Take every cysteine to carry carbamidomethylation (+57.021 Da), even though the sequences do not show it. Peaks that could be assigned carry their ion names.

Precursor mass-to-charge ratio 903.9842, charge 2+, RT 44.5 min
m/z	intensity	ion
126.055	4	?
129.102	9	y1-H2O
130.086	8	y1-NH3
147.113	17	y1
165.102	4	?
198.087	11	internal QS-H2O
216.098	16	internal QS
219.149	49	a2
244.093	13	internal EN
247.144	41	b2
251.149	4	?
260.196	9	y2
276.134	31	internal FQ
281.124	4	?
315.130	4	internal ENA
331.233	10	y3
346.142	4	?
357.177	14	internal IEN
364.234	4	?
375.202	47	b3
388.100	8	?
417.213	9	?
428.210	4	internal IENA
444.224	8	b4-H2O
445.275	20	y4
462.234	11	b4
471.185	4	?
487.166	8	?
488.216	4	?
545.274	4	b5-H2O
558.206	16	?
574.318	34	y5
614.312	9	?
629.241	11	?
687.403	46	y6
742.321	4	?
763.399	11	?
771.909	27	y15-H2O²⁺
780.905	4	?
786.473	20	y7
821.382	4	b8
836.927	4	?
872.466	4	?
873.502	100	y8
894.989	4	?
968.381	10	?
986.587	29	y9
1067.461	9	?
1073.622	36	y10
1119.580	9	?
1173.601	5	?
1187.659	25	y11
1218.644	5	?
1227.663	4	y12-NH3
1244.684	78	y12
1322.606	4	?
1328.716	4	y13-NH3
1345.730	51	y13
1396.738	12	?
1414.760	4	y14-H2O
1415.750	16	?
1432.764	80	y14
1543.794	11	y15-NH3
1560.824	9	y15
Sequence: VFQSTGNSISVIENAIK (confidence 99%)
Calculated monoisotopic mass: 1805.9523 Da
Intensity explained: 82%
Bonds covered: 15 of 16
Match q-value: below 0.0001
Protein match: Neuropeptide (NEZAVI_LOCUS15768, A0A9P0MZJ6)
Organism: Nezara viridula
Stretches of unproven order: V1-F2

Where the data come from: The sample was obtained from Nezara viridula. Conditions of this sample: material: salivary glands; sex and stage: mature female; extract: soluble protein extract, trypsin digest. Proteins were proteolysed with trypsin. Instrument used: Q Exactive Plus.